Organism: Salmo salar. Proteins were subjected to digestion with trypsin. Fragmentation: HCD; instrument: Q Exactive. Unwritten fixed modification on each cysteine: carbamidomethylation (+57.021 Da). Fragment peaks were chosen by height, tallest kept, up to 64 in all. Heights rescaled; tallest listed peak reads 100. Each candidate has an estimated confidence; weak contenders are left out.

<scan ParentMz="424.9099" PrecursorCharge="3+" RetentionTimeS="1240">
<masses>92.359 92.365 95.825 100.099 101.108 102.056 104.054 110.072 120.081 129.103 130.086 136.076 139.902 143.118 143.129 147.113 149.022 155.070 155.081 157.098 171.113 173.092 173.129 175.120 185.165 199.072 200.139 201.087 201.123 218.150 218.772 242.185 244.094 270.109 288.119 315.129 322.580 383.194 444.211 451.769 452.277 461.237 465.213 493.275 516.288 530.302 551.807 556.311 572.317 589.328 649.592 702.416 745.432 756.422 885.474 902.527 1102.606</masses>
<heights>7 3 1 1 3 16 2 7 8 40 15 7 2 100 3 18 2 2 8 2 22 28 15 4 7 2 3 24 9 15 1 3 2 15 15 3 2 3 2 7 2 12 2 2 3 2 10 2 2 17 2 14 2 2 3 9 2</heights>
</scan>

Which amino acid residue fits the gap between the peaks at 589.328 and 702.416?
The difference is 113.088, which corresponds to leucine or isoleucine (L/I), residue mass 113.084.

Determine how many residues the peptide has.
12 residues in total.

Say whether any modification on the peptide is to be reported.
No modification to report.

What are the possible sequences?
#1 AVAESLLKNEAK	0.99

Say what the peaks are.
101.108 Imm-K | 102.056 Imm-E | 129.103 y1-18 | 130.086 y1-17 | 143.118 a2 | 147.113 y1 | 171.113 b2 | 173.092 int(AE-28) | 200.139 y2-18 | 201.087 int(AE) | 201.123 y2-17 | 218.150 y2 | 242.185 int(LK) | 244.094 int(NE) | 270.109 int(AES-18) | 288.119 int(AES) | 315.129 int(NEA) | 444.211 y4-17 | 451.769 y8^2+ | 461.237 y4 | 516.288 y9^2+ | 551.807 y10^2+ | 589.328 y5 | 702.416 y6 | 902.527 y8 | 1102.606 y10